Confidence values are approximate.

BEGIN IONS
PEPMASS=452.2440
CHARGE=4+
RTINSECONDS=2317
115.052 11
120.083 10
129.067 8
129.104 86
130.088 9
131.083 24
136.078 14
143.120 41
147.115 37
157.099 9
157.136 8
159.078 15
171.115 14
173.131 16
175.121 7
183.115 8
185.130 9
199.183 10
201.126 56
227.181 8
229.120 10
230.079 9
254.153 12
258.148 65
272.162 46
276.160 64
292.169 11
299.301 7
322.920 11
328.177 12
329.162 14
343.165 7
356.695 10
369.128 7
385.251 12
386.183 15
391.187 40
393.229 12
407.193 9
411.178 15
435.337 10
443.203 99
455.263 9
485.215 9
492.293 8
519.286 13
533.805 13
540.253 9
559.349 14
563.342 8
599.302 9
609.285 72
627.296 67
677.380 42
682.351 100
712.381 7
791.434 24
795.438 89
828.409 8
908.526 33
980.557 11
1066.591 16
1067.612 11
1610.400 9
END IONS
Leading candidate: GGGRDPSLSALIYKDEK (very strong, 99%)
PTMs: none | Calculated mass: 1804.9319 Da | Precursor mass error: +8.3 ppm | Bond coverage: 13 of 16 | Protein match: Ornithine decarboxylase antizyme 2 (OAZ2, O95190) | Protein positions: 46-62 | Precursor neutral mass: 1804.947 Da | Residues whose order the peaks leave open: G3-R4, S9-A10
Ion assignments: 115.05 b2 | 129.10 y1-H2O | 130.09 y1-NH3 | 131.08 int SA-CO | 136.08 imm(Y) | 147.12 y1 | 157.14 int AL-CO | 159.08 int SA | 173.13 int SL-CO | 183.12 int SL-H2O | 185.13 int AL | 199.18 int LI-CO | 201.13 int SL | 227.18 int LI | 254.15 int LSA-H2O | 258.15 y2-H2O | 272.16 int LSA | 276.16 y2 | 292.17 int YK | 328.18 b4 | 329.16 int GRD | 385.25 int LSAL | 386.18 int GGRD | 391.19 y3 | 443.20 b5 | 455.26 y12^3 | 519.29 y4 | 533.81 y9^2 | 540.25 b6 | 599.30 a7 | 609.29 b7-H2O | 627.30 b7 | 682.35 y5 | 795.44 y6 | 908.53 y7 | 1066.59 y9

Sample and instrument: This one is from Homo sapiens. Protease for the digest: trypsin. The fragments were produced by HCD.